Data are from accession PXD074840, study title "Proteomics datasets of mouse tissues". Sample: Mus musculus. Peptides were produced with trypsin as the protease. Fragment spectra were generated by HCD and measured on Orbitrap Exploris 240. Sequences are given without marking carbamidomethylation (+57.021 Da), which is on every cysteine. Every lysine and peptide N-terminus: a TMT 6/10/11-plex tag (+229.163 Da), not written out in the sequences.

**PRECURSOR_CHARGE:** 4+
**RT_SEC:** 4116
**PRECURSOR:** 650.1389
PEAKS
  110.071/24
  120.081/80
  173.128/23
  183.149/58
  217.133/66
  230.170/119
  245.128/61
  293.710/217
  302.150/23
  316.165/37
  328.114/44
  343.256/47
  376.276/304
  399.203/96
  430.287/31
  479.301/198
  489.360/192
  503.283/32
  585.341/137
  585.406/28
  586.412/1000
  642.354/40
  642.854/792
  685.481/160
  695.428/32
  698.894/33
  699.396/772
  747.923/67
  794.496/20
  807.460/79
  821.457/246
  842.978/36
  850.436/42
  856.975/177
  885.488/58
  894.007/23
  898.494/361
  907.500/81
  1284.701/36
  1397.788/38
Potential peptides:
1. ICPKPDDLPFATVVPLK	99%
Theoretical neutral mass: 2596.5271 Da | Precursor error: -0.2 ppm | Explained intensity: 89% | Backbone bonds with an ion: 14 of 16 | Protein's organism: Mus musculus
Peak identities: 376.276 [y1], 489.360 [y2], 586.412 [y3], 293.710 [y3 2+], 685.481 [y4], 343.256 [b1], 503.283 [b2], 479.301 [b4 2+], 585.341 [b6 2+], 1284.701 [b7], 642.854 [b7 2+], 1397.788 [b8], 699.396 [b8 2+], 747.923 [b9 2+], 821.457 [b10 2+], 856.975 [b11 2+], 907.500 [b12 2+], 898.494 [b12-H2O 2+], 217.133 [internal PF-CO], 245.128 [internal PF], 316.165 [internal PFA], 328.114 [internal PDD], 120.081 [F immonium], 230.170 [cleaved tag]